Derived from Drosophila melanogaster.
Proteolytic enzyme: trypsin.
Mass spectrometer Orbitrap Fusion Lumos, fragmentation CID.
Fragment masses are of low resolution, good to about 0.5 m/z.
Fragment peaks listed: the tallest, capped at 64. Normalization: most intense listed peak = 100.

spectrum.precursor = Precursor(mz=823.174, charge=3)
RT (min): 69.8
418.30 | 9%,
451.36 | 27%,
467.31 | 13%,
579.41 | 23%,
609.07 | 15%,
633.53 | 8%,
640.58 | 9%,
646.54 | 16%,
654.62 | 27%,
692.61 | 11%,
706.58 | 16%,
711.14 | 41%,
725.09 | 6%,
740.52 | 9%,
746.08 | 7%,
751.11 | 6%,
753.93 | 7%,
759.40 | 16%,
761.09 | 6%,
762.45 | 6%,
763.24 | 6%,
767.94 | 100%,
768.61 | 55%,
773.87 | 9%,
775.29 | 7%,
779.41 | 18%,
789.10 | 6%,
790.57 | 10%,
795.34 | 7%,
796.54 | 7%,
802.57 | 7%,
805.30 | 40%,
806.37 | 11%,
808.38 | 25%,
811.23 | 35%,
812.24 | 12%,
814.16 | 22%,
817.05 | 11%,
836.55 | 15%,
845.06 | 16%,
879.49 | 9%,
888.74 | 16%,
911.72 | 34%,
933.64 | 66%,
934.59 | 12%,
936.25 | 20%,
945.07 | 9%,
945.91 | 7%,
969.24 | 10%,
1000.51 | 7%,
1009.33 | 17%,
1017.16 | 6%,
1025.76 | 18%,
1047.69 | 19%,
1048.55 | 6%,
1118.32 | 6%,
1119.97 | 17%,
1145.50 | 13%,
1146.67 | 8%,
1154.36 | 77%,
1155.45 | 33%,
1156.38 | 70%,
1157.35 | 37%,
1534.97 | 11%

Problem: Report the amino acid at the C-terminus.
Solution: The residue is lysine (K).

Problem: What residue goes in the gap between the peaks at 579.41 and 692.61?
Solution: The separation is 113.20, consistent with leucine or isoleucine (L/I) at residue mass 113.08.

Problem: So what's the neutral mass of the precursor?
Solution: Taking the proton mass 1.00728 off the m/z and then multiplying by 3 gives 2466.500 Da.

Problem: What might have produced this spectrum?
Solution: {"[TMTpro]-IIDK[TMTpro]TQLNPGSLQK[TMTpro]": "99%"}

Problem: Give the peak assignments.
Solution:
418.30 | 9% b1,
451.36 | 27% y1,
467.31 | 13% y6++,
579.41 | 23% y2,
609.07 | 15% unassigned,
633.53 | 8% unassigned,
640.58 | 9% unassigned,
646.54 | 16% b3,
654.62 | 27% b6++,
692.61 | 11% y3,
706.58 | 16% unassigned,
711.14 | 41% b7++,
725.09 | 6% unassigned,
740.52 | 9% unassigned,
746.08 | 7% unassigned,
751.11 | 6% unassigned,
753.93 | 7% unassigned,
759.40 | 16% unassigned,
761.09 | 6% unassigned,
762.45 | 6% y4-NH3,
763.24 | 6% unassigned,
767.94 | 100% b8++,
768.61 | 55% unassigned,
773.87 | 9% unassigned,
775.29 | 7% unassigned,
779.41 | 18% y4,
789.10 | 6% unassigned,
790.57 | 10% unassigned,
795.34 | 7% unassigned,
796.54 | 7% unassigned,
802.57 | 7% unassigned,
805.30 | 40% unassigned,
806.37 | 11% unassigned,
808.38 | 25% unassigned,
811.23 | 35% unassigned,
812.24 | 12% unassigned,
814.16 | 22% unassigned,
817.05 | 11% unassigned,
836.55 | 15% y5,
845.06 | 16% b10++,
879.49 | 9% b11-H2O++,
888.74 | 16% b11++,
911.72 | 34% y11++,
933.64 | 66% y6,
934.59 | 12% y6 isotope,
936.25 | 20% b12-H2O++,
945.07 | 9% b12++,
945.91 | 7% unassigned,
969.24 | 10% y12++,
1000.51 | 7% unassigned,
1009.33 | 17% b13++,
1017.16 | 6% unassigned,
1025.76 | 18% y13++,
1047.69 | 19% y7,
1048.55 | 6% y7 isotope,
1118.32 | 6% unassigned,
1119.97 | 17% unassigned,
1145.50 | 13% unassigned,
1146.67 | 8% unassigned,
1154.36 | 77% unassigned,
1155.45 | 33% unassigned,
1156.38 | 70% unassigned,
1157.35 | 37% unassigned,
1534.97 | 11% b8

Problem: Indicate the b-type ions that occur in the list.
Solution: b1, b3, b6, b7, b8, b10, b11, b12 and b13.

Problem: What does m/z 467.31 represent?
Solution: The annotation at m/z 467.31 is y6++, which stands for the last 6 residues (PGSLQK), charge 2+.